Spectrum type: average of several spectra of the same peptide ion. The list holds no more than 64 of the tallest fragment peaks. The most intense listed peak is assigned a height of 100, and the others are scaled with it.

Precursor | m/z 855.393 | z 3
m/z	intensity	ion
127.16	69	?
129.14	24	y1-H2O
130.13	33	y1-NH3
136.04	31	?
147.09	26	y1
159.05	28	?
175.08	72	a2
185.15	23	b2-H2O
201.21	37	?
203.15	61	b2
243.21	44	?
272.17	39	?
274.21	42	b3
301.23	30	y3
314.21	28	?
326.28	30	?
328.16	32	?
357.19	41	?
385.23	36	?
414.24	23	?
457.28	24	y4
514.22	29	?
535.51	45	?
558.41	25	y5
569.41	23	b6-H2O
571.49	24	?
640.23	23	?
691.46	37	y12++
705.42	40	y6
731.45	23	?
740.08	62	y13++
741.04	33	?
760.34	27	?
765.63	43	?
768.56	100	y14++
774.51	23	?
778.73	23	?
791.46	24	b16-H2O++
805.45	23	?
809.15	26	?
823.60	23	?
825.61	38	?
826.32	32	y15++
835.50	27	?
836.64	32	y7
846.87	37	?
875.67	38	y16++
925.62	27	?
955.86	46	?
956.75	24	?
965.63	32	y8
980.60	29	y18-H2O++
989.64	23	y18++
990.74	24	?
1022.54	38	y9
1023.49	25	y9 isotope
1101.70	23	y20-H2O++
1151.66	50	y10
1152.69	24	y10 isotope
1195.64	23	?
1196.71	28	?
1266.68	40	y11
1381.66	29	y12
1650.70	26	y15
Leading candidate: AMAAEIEVVDGPN[+0.9840]DEGEMFTRPGK
Chance of being right: 99%
Molecular formula: C108H170N28O40S2; Explained intensity: 50%; Bond coverage: 18 of 23; Order not fixed by the main ion series: A1-M2, A4-I6, E7-V8, P22-G23

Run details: Biological source: Zea mays. Tandem mass spectra were obtained by HCD. Fragment tolerance: 0.5 m/z.